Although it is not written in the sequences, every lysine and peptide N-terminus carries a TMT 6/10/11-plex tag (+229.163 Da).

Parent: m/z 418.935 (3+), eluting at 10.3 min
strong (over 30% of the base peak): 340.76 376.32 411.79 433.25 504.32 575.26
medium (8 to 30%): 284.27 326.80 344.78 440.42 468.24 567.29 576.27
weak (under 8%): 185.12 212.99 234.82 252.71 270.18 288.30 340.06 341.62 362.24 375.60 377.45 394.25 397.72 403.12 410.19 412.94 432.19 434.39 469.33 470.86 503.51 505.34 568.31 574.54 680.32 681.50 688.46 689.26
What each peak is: y1 or b5^2 at 376.32, b4^2 at 340.76, b6^2 at 411.79, y2 at 433.25, y4 at 575.26, y3 at 504.32, b3^2 at 284.27, b3 at 567.29, b2 at 468.24, y4 iso1 at 576.27, b7^2 at 440.42, y5^2 at 344.78, y2 iso1 at 434.39, y3 iso1 at 505.34, b3 iso1 at 568.31, b4 at 680.32, y5 at 688.46, b2 iso1 at 469.33, y4^2 at 288.30, b4 iso1 at 681.50
Top hit: THVLAAGK
Confidence: 99%
Modifications: only the fixed ones
Elemental formula: C51[13C]8H101N13[15N]2O14
Theoretical neutral mass: 1253.7862 Da
Matched intensity: 90%
Bonds covered: 6 of 7
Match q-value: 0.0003
Source protein: WD repeat-containing protein 62 (WDR62, O43379)
Residues: 1148-1155
Observed mass: 1253.783 Da

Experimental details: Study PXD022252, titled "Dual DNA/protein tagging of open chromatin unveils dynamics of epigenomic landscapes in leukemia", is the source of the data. Biological source: Homo sapiens. Proteins were cut into peptides with trypsin. MS instrument: LTQ Orbitrap | fragmentation: CID. MS2 resolution: low (0.5 m/z tolerance).